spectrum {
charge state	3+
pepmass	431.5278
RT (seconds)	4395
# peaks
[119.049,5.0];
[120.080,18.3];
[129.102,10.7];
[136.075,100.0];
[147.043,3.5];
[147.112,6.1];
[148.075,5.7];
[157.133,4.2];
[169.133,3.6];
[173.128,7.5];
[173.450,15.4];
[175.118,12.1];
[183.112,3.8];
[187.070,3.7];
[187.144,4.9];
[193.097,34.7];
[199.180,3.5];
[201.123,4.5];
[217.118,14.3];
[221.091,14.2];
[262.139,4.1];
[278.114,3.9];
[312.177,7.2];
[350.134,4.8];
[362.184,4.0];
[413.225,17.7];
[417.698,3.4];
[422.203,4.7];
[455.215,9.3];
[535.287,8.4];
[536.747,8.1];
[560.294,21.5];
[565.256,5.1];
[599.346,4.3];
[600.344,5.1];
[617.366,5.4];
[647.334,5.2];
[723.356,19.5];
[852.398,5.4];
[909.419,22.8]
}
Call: YGYGEYFTHR, near certain, 99%
Modifications: none; Chemical formula: C61H77N15O17; Error: -0.5 ppm; Matched intensity: 71%; Neutral mass: 1291.562 Da
Assignments: imm(F) (120.080), imm(Y) (136.075), y1 (175.118), int(GE) (187.070), a2 (193.097), b2 (221.091), int(GYG) (278.114), y2 (312.177), int(YGE) (350.134), y5++ (362.184), y3 (413.225), y6-H2O++ (417.698), y7++ (455.215), y8++ (536.747), y4 (560.294), y9++ (565.256), y5 (723.356), y6 (852.398), y7 (909.419)

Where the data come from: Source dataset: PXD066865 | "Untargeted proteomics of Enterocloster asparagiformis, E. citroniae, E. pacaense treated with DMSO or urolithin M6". The sample: material: cell lysate; treatment: vehicle (DMSO); time: 4 h. Protease used: trypsin. Mass spectrometer used: Orbitrap Fusion.